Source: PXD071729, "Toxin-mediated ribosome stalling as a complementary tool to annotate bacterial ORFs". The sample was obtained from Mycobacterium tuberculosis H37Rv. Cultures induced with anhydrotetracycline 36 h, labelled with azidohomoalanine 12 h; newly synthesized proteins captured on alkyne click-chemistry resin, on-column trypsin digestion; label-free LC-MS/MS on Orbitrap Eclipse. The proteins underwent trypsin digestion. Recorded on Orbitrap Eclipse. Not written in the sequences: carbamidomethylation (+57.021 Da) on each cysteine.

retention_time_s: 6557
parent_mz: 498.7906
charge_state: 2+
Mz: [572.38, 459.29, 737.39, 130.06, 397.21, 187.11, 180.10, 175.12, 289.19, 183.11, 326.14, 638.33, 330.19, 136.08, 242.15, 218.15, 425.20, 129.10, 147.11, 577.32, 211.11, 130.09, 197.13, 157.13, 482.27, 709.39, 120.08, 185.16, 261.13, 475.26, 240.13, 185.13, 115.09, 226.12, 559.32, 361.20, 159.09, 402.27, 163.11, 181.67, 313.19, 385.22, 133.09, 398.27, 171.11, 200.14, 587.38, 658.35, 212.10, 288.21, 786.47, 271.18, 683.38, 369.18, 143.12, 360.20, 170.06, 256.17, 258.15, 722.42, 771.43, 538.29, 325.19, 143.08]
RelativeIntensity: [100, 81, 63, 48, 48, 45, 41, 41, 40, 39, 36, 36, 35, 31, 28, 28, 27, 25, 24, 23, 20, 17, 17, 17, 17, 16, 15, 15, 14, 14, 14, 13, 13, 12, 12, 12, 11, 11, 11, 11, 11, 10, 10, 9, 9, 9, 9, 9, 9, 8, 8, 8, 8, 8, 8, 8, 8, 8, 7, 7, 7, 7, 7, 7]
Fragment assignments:
| m/z | ion |
|---|---|
| 147.11 | y1 +K |
| 218.15 | y2 +A |
| 289.19 | y3 +A |
| 402.27 | y4 +L |
| 459.29 | y5 +G |
| 572.38 | y6 +L |
| 786.47 | y8 +DV |
| 211.11 | b2 +[Gln->pyro-Glu]-QV |
| 326.14 | b3 +D |
| 425.20 | b4 +V |
| 538.29 | b5 +L |
| 129.10 | y1-H2O |
| 130.09 | y1-NH3 |
| 200.14 | y2-H2O |
| 271.18 | y3-H2O |
| 183.11 | a2 |
| 397.21 | a4 |
| 242.15 | int GLA |
| 256.17 | int LAA |
| 313.19 | int GLAA |
Sequence: [Gln->pyro-Glu]-QVDVLGLAAK
Reliability: 99%
Mods: cyclisation to pyroglutamate on the N-terminus
Chemical formula: C45H77N11O14
Calculated mass: 995.5651 Da
Intensity explained: 44%
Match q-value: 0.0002
Organism: Mycobacterium tuberculosis
Observed mass: 995.567 Da